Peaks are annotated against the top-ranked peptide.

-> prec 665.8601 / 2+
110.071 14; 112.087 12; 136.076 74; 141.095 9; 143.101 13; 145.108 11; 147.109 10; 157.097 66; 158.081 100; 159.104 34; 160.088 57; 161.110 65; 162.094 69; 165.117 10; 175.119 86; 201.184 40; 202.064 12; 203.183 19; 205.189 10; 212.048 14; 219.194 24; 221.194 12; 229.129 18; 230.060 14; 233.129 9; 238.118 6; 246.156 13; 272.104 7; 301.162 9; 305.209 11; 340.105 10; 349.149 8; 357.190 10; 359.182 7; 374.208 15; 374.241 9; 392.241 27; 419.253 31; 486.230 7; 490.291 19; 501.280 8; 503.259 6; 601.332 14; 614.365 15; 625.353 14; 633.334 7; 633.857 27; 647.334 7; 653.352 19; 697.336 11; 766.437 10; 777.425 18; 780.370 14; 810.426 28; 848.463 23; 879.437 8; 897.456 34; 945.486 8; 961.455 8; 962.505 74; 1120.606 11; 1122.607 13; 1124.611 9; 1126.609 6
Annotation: 175.119 = y1+, 136.076 = imm. Y, 419.253 = b1+, 633.857 = p-CH4SO++, 848.463 = y8-CH4SO+, 490.291 = b2+, 653.352 = b3+, 777.425 = y7-CH4SO+, 229.129 = y2-NH3+, 625.353 = a3+, 246.156 = y2+, 112.087 = imm. R-NH3, 305.209 = whole tag, 766.437 = b4+, 501.280 = y5-CH4SO+
Best match: [+304.2054]-NAYLTAM[+15.9949]AR
Match confidence: 99%
PTMs: an iTRAQ 8-plex tag on the N-terminus and oxidation on M7; Molecular formula: C50[13C]7H95N16[15N]O17S; Calculated mass: 1329.7018 Da; Precursor error: +2.9 ppm; Share of listed intensity explained: 28%; Taxon: Phaeodactylum tricornutum

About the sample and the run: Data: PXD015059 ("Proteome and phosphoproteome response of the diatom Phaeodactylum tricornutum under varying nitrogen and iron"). Material from Phaeodactylum tricornutum was analysed. Recorded for this sample: material: cells. Digestion enzyme: trypsin. Measurements were performed with LTQ Orbitrap Velos as the instrument.